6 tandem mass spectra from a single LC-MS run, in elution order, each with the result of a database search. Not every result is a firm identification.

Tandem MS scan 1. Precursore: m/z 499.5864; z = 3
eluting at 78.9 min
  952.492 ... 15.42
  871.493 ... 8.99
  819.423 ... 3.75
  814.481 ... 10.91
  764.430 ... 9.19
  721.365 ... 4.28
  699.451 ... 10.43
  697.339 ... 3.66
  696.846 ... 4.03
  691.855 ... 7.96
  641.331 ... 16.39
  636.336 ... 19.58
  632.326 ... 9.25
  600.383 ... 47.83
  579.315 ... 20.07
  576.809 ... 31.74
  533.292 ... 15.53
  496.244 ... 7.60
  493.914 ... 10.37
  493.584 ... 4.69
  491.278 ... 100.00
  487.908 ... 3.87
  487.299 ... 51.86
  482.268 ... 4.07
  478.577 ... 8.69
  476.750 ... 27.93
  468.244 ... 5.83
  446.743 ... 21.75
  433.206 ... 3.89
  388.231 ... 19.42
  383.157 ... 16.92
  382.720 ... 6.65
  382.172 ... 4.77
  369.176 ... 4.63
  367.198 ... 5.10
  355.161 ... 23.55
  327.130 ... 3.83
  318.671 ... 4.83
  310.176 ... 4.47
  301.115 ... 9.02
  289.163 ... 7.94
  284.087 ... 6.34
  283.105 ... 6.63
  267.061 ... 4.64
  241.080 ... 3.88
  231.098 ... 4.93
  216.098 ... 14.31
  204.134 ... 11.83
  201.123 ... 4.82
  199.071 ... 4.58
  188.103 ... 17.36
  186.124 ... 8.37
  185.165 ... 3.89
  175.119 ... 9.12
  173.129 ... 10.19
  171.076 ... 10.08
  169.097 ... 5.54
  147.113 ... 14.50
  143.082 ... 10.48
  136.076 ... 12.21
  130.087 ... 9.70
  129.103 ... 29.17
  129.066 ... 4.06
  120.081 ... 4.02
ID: NTESLGMK[Carbamidomethyl]PTAYK - 60%
Observed mass: 1495.737 Da
Explained peaks: 129.103: y1-H2O+, 130.087: y1-NH3+, 136.076: imm Y, 147.113: y1+, 188.103: a2+, 199.071: b2-NH3+, 216.098: b2+, 310.176: y2+, 327.130: b3-H2O+, 382.720: y6++, 433.206: int(PTAY), 476.750: y8++, 493.584: p-H2O+++, 493.914: p-NH3+++, 533.292: y9++, 576.809: y10++, 579.315: y5+, 632.326: y11-H2O++, 641.331: y11++, 691.855: y12++, 764.430: y6+, 952.492: y8+

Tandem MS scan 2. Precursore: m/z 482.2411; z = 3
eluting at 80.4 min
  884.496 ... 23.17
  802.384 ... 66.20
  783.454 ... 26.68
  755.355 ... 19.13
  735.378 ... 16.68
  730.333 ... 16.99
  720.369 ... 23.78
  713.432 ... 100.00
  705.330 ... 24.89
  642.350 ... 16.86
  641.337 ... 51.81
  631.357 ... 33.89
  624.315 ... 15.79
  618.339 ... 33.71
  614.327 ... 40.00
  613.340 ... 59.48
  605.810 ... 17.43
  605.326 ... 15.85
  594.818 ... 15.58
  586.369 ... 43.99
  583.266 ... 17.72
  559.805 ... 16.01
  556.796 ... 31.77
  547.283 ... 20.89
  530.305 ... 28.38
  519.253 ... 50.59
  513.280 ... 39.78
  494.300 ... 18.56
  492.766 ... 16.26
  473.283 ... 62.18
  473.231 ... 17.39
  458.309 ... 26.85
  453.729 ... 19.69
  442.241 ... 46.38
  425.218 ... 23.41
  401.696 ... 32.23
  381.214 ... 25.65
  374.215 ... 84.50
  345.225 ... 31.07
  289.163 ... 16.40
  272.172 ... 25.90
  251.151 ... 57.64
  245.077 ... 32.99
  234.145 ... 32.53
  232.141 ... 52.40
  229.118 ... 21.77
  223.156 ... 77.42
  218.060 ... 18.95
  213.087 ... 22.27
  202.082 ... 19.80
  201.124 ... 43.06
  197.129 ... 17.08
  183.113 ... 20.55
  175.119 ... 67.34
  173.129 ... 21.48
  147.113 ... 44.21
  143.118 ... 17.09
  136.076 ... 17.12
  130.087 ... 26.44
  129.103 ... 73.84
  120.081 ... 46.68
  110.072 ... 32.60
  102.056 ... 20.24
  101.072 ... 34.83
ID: RGVEAQPWTQDR isolated at M+2 - 90%
Cleavages seen: 6 of 11 | Observed mass: 1443.701 Da (M+2 peak)
Explained peaks: 101.072: imm Q, 102.056: imm E, 175.119: y1+, 401.696: y6++, 425.218: b4-NH3+, 442.241: b4+, 453.729: b8-H2O++, 513.280: b5+, 519.253: y4+, 613.340: a6+, 624.315: b6-NH3+, 641.337: b6+, 705.330: y5+, 802.384: y6+

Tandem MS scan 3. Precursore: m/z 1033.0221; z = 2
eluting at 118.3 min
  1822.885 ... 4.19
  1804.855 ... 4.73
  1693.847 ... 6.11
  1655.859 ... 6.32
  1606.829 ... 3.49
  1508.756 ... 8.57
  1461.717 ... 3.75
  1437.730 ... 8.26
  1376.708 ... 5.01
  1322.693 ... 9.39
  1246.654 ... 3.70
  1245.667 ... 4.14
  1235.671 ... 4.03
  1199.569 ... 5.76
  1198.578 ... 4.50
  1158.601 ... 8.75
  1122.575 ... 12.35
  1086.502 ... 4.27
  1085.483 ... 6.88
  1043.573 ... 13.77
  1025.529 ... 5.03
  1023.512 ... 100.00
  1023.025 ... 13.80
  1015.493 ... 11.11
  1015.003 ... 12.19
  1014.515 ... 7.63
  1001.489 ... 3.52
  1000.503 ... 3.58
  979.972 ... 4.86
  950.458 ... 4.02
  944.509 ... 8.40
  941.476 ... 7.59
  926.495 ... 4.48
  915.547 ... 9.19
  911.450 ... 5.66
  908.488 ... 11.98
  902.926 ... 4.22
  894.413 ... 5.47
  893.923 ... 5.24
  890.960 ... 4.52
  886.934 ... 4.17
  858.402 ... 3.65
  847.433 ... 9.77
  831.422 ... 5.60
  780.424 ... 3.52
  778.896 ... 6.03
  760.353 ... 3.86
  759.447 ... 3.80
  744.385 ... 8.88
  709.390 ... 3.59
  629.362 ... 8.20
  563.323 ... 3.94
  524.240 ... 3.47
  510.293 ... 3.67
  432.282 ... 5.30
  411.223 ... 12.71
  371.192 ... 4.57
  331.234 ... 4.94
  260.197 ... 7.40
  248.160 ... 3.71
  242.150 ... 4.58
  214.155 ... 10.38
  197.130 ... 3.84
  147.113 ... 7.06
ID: QIESTQMNTDRPVMTALK isolated at M+2 - 98%
Cleavages seen: 11 of 17 | Observed mass: 2064.030 Da (M+2 peak)
Explained peaks: 147.113: y1+, 197.130: int(PV), 214.155: a2+, 242.150: b2+, 260.197: y2+, 331.234: y3+, 371.192: b3+, 432.282: y4+, 563.323: y5+, 759.447: y7+, 858.402: b15-NH3++, 902.926: y16-NH3++, 911.450: y16++, 915.547: y8+, 950.458: b17-NH3++, 1023.025: p-H2O++, 1023.512: p-NH3++, 1245.667: y11+, 1376.708: y12+, 1804.855: y16-NH3+

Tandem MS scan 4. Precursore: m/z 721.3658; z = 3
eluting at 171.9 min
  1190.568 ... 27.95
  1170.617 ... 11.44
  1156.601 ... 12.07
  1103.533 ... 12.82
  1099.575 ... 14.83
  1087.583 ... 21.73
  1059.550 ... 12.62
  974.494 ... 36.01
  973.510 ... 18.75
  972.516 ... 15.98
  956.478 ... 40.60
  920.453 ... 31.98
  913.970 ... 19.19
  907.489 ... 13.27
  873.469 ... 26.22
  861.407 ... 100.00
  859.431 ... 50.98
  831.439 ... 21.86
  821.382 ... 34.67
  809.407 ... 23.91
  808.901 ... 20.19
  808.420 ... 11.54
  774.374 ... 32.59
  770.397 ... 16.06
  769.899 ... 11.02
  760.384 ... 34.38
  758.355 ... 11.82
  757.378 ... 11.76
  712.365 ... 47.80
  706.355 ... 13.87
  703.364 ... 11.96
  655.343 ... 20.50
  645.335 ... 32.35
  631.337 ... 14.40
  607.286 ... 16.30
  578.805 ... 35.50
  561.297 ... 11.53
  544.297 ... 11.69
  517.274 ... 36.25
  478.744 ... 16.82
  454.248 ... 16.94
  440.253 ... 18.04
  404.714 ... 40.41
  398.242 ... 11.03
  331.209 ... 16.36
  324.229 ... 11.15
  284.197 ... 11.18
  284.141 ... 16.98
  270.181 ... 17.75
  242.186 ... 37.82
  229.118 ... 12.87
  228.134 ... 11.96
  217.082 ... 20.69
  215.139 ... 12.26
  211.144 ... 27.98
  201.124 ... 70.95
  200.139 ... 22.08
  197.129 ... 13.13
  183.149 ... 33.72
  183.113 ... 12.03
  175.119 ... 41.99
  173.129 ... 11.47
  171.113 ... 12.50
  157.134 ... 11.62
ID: [Carbamidomethyl]-VLQQEGFISEISEQGEGVR - 70%
Observed mass: 2161.076 Da
Explained peaks: 173.129: int(IS-CO), 175.119: y1+, 183.113: int(IS-H2O), 201.124: int(IS), 217.082: int(SE), 242.186: a2+, 270.181: b2+, 331.209: y3+, 398.242: b3+, 478.744: y9-H2O++, 517.274: y5+, 645.335: y6+, 655.343: b5+, 712.365: b6+, 774.374: y7+, 831.439: a7+, 859.431: b7+, 861.407: y8+, 956.478: y9-H2O+, 972.516: b8+, 974.494: y9+, 1059.550: b9+, 1103.533: y10+, 1190.568: y11+

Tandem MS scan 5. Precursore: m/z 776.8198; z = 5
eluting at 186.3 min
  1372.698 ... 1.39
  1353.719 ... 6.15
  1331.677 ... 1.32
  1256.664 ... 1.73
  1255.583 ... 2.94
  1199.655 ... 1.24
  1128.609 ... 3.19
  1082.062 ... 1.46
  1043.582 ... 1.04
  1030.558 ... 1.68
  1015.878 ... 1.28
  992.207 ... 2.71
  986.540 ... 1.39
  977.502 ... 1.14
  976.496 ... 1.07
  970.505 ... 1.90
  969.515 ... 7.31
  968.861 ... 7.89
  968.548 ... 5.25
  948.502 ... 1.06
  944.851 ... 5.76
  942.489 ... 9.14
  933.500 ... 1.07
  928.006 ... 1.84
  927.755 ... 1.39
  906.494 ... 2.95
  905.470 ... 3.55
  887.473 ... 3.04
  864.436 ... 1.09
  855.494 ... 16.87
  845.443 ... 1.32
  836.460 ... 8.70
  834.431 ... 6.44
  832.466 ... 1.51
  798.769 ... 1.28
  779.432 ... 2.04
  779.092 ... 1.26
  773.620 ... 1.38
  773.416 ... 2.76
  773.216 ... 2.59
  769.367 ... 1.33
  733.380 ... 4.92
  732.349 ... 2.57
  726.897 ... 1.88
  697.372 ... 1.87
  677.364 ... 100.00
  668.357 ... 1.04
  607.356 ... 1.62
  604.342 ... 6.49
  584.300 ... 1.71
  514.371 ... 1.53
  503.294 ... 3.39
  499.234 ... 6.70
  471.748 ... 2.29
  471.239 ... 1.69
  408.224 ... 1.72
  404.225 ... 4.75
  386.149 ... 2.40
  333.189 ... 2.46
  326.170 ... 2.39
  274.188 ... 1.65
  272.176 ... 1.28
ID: ATTSDLHVVETRPLVAPALLHGDLPIDAAATETVASAR isolated at M+1 - 90%
Cleavages seen: 13 of 37 | Observed mass: 3879.063 Da (M+1 peak)
Explained peaks: 326.170: int(DLP), 333.189: y3+, 404.225: y4+, 503.294: y5+, 604.342: y6+, 733.380: y7+, 773.216: p-NH3^5, 773.416: p-NH3^5 iso1, 773.620: p-NH3^5 iso2, 798.769: b23+++, 834.431: y8+, 836.460: b24+++, 887.473: y9-H2O+, 905.470: y9+, 906.494: b26+++, 944.851: b27+++, 976.496: y10+, 977.502: y10+ iso1, 986.540: b19++, 992.207: b29+++, 1015.878: b30+++, 1372.698: y14+

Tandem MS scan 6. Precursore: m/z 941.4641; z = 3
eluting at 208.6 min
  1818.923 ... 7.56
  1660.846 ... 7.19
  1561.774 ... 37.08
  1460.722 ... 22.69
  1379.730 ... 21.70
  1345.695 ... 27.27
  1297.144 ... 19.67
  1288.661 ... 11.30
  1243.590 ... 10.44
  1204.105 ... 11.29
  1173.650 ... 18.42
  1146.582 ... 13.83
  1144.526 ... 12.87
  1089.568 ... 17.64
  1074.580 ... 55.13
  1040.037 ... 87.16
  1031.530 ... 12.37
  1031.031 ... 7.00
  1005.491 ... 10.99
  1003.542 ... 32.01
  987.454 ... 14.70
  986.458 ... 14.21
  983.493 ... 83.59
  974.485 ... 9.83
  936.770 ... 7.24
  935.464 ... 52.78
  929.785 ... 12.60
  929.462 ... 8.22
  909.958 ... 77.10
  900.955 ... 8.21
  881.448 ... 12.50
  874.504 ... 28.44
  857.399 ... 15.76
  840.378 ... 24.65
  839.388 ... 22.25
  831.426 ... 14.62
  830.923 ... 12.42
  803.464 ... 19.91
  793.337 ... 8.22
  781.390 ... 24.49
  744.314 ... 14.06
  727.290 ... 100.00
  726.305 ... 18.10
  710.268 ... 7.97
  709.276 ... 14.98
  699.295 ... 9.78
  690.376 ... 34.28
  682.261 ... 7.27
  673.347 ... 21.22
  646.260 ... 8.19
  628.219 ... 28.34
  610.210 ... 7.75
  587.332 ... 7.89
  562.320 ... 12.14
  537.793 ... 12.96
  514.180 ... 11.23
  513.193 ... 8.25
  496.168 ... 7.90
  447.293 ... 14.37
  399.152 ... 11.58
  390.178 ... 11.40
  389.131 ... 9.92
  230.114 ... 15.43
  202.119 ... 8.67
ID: QTGEDNVLFGTVTN[Deamidated]GDVAEAIQDATKK - 99%
Precursor error: +3.1 ppm | Cleavages seen: 20 of 26 | Observed mass: 2821.370 Da
Explained peaks: 202.119: a2+, 230.114: b2+, 389.131: int(TN[Deamidated]GD), 399.152: b4-NH3+, 447.293: y4+, 513.193: b5-H2O+, 514.180: b5-NH3+, 537.793: y10++, 562.320: y5+, 587.332: y11++, 628.219: b6-NH3+, 673.347: y13++, 690.376: y6+, 726.305: b7-H2O+, 727.290: b7-NH3+, 744.314: b7+, 781.390: y15++, 803.464: y7+, 830.923: y16++, 831.426: y16++ iso1, 839.388: b8-H2O+, 840.378: b8-NH3+, 857.399: b8+, 874.504: y8+, 881.448: y17++, 900.955: y18-H2O++, 909.958: y18++, 935.464: p-H2O+++, 974.485: y19-H2O++, 983.493: y19++, 986.458: b9-H2O+, 987.454: b9-H2O+ iso1, 1003.542: y9+, 1031.031: y20-H2O++, 1031.530: y20-NH3++, 1040.037: y20++, 1074.580: y10+, 1089.568: y21++, 1144.526: b11-H2O+, 1146.582: y22++, 1173.650: y11+, 1204.105: y23++, 1243.590: b12-H2O+, 1297.144: y25++, 1345.695: y13+, 1460.722: y14+, 1561.774: y15+, 1660.846: y16+, 1818.923: y18+

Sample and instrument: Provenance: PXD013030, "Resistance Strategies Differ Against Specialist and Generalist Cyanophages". Experimental condition: organism: Synechococcus; treatment: cyanophage infection. Proteins were digested with trypsin. Precursors were fragmented using HCD; instrument: Q Exactive.